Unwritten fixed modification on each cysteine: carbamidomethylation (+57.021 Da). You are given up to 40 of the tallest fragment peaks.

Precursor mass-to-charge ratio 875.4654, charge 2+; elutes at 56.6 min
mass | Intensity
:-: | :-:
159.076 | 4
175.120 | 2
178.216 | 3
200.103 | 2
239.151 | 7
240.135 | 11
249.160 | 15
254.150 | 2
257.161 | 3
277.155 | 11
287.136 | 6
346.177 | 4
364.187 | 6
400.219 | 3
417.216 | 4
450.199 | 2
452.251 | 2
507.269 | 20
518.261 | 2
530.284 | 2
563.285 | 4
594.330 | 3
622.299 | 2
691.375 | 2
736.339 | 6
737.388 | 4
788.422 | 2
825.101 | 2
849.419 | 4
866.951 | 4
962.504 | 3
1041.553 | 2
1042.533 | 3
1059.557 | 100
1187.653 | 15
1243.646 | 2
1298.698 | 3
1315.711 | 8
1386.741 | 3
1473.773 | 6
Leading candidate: YLSAQKPLLNDGQFR (99%)
Mods: none | Molecular formula: C79H124N22O23 | Matched intensity: 90% | Bonds covered: 11 of 14 | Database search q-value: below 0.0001 | Protein match: Carnitine O-palmitoyltransferase 2, mitochondrial (CPT2, P23786) | Protein's organism: Homo sapiens | Order taken from the database: Y1-L2, G12-F14
Annotation:
* 159.076 = internal SA
* 175.120 = y1
* 200.103 = internal AQ
* 249.160 = a2
* 257.161 = internal QK
* 277.155 = b2
* 287.136 = internal SAQ
* 346.177 = b3-H2O
* 364.187 = b3
* 400.219 = internal LSAQ
* 417.216 = b4-H2O
* 507.269 = y4
* 530.284 = y9(2+)
* 563.285 = b5
* 594.330 = y10(2+)
* 622.299 = y5
* 691.375 = b6
* 736.339 = y6
* 737.388 = y13(2+)
* 788.422 = b7
* 849.419 = y7
* 866.951 = precursor-NH3(2+)
* 962.504 = y8
* 1041.553 = y9-H2O
* 1042.533 = y9-NH3
* 1059.557 = y9
* 1187.653 = y10
* 1243.646 = b11
* 1298.698 = y11-NH3
* 1315.711 = y11
* 1386.741 = y12
* 1473.773 = y13

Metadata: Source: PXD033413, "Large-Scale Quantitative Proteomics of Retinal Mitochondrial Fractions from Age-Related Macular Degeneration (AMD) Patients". The sample was sourced from Homo sapiens. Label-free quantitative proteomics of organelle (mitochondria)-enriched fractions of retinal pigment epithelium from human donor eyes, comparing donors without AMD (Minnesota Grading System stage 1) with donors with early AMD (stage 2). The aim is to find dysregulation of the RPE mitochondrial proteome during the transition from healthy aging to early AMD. enzyme=trypsin. Instrument: Orbitrap Fusion Lumos.